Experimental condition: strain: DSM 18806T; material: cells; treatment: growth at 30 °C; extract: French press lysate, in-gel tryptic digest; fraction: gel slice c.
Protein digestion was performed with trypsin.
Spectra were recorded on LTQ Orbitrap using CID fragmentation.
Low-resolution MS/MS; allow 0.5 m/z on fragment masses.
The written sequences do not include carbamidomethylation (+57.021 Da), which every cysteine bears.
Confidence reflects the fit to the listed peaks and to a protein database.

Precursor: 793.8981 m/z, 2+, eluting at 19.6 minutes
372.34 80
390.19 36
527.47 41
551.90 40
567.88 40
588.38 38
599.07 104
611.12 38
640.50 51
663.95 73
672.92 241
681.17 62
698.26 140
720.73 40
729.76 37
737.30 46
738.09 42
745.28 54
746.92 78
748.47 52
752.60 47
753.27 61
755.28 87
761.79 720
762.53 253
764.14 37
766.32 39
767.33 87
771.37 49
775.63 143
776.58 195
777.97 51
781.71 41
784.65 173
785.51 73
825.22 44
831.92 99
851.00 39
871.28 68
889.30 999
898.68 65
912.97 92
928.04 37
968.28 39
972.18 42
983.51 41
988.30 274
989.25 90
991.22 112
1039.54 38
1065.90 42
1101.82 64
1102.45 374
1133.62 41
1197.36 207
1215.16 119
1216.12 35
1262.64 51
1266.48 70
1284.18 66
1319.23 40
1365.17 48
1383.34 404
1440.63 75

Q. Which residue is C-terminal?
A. Lysine (K).

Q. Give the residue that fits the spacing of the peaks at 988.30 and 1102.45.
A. Observed difference: 114.15. Matching residue: asparagine (N). Residue mass: 114.04.

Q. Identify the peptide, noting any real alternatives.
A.
  IEELNVGSM(ox)AHSVGK - almost certain

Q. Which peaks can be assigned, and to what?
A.
y_4 390.19
y_7 745.28
y_8 831.92
y_9 889.30
y_10 988.30
y_11 1102.45
y_12 1215.16
y_13²⁺ 672.92
b_5 599.07
b_6 698.26
b_7 755.28
b_11 1197.36
b_13 1383.34
b_14 1440.63
y_9-H2O 871.28
b_6-NH3 681.17
b_8-NH3 825.22
b_9-NH3 972.18
b_12-H2O 1266.48
precursor-H2O²⁺ 784.65
y_12 iso1 1216.12